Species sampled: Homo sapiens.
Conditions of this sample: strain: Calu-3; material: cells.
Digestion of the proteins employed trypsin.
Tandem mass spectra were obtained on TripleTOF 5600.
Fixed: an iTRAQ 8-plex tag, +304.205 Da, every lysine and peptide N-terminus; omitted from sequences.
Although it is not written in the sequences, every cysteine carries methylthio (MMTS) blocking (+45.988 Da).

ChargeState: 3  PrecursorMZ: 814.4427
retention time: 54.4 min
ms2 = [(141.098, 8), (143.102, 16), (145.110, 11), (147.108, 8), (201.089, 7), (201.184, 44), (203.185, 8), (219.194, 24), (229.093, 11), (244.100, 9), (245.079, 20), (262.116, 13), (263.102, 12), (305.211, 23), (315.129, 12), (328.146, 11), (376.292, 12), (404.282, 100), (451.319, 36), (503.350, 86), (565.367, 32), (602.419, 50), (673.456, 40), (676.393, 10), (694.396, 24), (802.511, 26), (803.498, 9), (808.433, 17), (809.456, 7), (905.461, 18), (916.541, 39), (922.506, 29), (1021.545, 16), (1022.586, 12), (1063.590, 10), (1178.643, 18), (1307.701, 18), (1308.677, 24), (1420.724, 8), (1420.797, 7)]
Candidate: VVVAENFDEIVNNENK, probability 99%
Elemental formula: C93[13C]14H173N27[15N]2O35
Share of listed intensity explained: 75%
From protein: Protein disulfide-isomerase A3 (PDIA3, P30101)
Protein's organism: Homo sapiens
Measured neutral mass: 2440.306 Da
Stretches of unproven order: none
Identified fragments:
ion	m/z
y1	451.32
y2	565.37
y3	694.40
y4	808.43
y5	922.51
y6	1021.55
b1	404.28
b2	503.35
b3	602.42
b4	673.46
b5	802.51
b6	916.54
b7	1063.59
b8	1178.64
b9	1307.70
y3-H2O	676.39
y5-NH3	905.46
a1	376.29
internal-AE	201.09
internal-NN	229.09
internal-DE	245.08
internal-FD	263.10
internal-AEN	315.13
tag ion	305.21